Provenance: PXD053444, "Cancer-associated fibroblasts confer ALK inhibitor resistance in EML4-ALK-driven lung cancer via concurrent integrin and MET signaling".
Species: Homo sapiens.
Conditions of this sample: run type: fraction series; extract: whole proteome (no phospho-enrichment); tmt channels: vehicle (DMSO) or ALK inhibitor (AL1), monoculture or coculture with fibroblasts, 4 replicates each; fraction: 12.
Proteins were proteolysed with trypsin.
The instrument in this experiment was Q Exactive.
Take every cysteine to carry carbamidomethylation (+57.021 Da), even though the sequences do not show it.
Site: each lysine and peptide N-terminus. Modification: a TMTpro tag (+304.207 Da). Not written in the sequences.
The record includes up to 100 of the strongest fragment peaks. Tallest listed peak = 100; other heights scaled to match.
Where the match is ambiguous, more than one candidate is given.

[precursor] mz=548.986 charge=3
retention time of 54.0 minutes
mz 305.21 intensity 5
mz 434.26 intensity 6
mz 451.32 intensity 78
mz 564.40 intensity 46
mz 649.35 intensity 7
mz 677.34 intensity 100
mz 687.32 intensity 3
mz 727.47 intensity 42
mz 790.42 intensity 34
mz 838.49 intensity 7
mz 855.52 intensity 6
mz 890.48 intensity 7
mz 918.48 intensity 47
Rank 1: ENELQYLK
How sure: almost certain
Mods: only the fixed ones; Monoisotopic mass: 1643.9380 Da; Explained intensity: 99%; Backbone bonds with an ion: 6 of 7; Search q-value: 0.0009; Order not fixed by the main ion series: N2-E3
Peak assignments: 305.21 is intact tag | 434.26 is b1 | 451.32 is y1 | 564.40 is y2 | 649.35 is a3 | 677.34 is b3 | 727.47 is y3 | 790.42 is b4 | 838.49 is y4-NH3 | 855.52 is y4 | 890.48 is a5 | 918.48 is b5